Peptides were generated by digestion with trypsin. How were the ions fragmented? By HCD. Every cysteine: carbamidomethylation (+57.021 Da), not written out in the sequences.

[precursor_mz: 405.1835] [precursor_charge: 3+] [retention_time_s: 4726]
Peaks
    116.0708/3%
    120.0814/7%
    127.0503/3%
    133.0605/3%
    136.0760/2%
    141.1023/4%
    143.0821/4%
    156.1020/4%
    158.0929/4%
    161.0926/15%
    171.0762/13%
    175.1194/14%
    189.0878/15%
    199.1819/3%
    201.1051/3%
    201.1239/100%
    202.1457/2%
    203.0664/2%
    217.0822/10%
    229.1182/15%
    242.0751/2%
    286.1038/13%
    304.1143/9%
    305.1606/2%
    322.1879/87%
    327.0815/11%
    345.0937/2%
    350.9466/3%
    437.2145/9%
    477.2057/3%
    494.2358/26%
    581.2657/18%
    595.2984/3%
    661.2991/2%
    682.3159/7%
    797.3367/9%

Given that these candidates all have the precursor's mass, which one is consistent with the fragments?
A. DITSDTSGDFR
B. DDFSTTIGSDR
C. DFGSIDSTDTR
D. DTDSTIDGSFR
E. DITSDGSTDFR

A - DITSDTSGDFR.

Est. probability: 99%
Ion assignments:
imm(F): 120.0814
y1-NH3: 158.0929
TS-CO internal: 161.0926
TS-H2O internal: 171.0762
y1: 175.1194
TS internal: 189.0878
a2: 201.1239
SD internal: 203.0664
DT internal: 217.0822
b2: 229.1182
TSD-H2O internal: 286.1038
TSD internal: 304.1143
y2-NH3: 305.1606
y2: 322.1879
y3: 437.2145
y4-NH3: 477.2057
y4: 494.2358
y5: 581.2657
y6: 682.3159
y7: 797.3367